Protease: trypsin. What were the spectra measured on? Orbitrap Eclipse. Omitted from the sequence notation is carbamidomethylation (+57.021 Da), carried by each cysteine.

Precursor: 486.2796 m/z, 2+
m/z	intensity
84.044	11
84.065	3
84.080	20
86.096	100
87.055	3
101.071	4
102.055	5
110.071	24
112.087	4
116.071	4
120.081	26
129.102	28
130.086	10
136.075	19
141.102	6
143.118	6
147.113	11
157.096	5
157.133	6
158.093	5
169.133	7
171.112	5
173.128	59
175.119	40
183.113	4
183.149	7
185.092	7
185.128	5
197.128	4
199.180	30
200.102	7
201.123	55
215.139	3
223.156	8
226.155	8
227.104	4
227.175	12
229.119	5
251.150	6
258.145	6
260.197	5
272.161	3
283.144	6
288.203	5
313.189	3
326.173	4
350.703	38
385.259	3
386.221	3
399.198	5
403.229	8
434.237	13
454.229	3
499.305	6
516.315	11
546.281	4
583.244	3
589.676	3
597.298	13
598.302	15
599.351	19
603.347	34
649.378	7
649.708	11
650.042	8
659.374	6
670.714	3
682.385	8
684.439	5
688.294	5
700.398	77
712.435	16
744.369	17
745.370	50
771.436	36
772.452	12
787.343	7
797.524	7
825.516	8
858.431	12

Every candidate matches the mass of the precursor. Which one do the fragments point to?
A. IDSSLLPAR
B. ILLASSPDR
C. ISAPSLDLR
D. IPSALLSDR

C - ISAPSLDLR. Ion matches (b and y): 2 for A, 3 for B, 11 for C and 2 for D.

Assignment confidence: near certain
Annotated peaks: y1 at 175.119, y2 at 288.203, y3 at 403.229, y4 at 516.315, y5 at 603.347, y6 at 700.398, y6²⁺ at 350.703, y7 at 771.436, y7²⁺ at 386.221, b2 at 201.123, b3 at 272.161, y1-NH3 at 158.093, y6-H2O at 682.385, b2-H2O at 183.113, a2 at 173.128, internal-PS-CO at 157.096, internal-PS at 185.092, internal-LD at 229.119, Imm-L/I at 86.096, Imm-R-NH3 at 112.087